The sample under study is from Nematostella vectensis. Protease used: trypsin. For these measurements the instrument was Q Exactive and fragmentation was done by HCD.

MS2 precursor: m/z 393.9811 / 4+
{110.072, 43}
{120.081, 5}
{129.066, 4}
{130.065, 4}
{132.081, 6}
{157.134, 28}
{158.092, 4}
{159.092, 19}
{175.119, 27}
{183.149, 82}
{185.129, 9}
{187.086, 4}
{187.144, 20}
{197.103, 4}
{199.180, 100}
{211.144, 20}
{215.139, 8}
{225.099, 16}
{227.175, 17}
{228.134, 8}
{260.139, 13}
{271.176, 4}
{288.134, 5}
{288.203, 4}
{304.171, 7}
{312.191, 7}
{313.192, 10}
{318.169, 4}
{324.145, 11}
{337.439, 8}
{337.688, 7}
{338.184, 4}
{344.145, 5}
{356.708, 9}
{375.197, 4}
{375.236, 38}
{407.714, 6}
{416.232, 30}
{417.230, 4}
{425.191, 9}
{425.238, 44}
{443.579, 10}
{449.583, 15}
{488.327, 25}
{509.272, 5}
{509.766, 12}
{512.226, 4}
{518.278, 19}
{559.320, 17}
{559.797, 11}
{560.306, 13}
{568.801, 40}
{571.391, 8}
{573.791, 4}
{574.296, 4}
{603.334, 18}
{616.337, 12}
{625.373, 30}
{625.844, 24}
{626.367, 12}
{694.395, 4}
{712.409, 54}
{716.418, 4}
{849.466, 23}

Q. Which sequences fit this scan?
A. LLPLTWHSHISLR
Probability correct: 99%

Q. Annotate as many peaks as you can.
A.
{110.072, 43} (imm H)
{120.081, 5} (unassigned)
{129.066, 4} (unassigned)
{130.065, 4} (unassigned)
{132.081, 6} (unassigned)
{157.134, 28} (unassigned)
{158.092, 4} (y1-NH3)
{159.092, 19} (imm W)
{175.119, 27} (y1)
{183.149, 82} (int. LP-CO)
{185.129, 9} (unassigned)
{187.086, 4} (unassigned)
{187.144, 20} (int. LT-CO)
{197.103, 4} (int. HS-CO)
{199.180, 100} (a2)
{211.144, 20} (int. LP)
{215.139, 8} (int. LT)
{225.099, 16} (int. HS)
{227.175, 17} (b2)
{228.134, 8} (unassigned)
{260.139, 13} (int. TW-CO)
{271.176, 4} (y2-NH3)
{288.134, 5} (int. TW)
{288.203, 4} (y2)
{304.171, 7} (unassigned)
{312.191, 7} (int. PLT)
{313.192, 10} (y5++)
{318.169, 4} (unassigned)
{324.145, 11} (int. WH)
{337.439, 8} (y11++++)
{337.688, 7} (y11++++ isotope)
{338.184, 4} (int. SHI)
{344.145, 5} (unassigned)
{356.708, 9} (y6++)
{375.197, 4} (unassigned)
{375.236, 38} (y3)
{407.714, 6} (unassigned)
{416.232, 30} (y7-H2O++)
{417.230, 4} (y10+++)
{425.191, 9} (int. TWH)
{425.238, 44} (y7++)
{443.579, 10} (unassigned)
{449.583, 15} (y11+++)
{488.327, 25} (unassigned)
{509.272, 5} (y8-H2O++)
{509.766, 12} (y8-NH3++)
{512.226, 4} (int. TWHS)
{518.278, 19} (y8++)
{559.320, 17} (unassigned)
{559.797, 11} (y9-H2O++)
{560.306, 13} (unassigned)
{568.801, 40} (y9++)
{571.391, 8} (unassigned)
{573.791, 4} (unassigned)
{574.296, 4} (unassigned)
{603.334, 18} (unassigned)
{616.337, 12} (y10-H2O++)
{625.373, 30} (y5)
{625.844, 24} (unassigned)
{626.367, 12} (unassigned)
{694.395, 4} (y6-H2O)
{712.409, 54} (y6)
{716.418, 4} (unassigned)
{849.466, 23} (y7)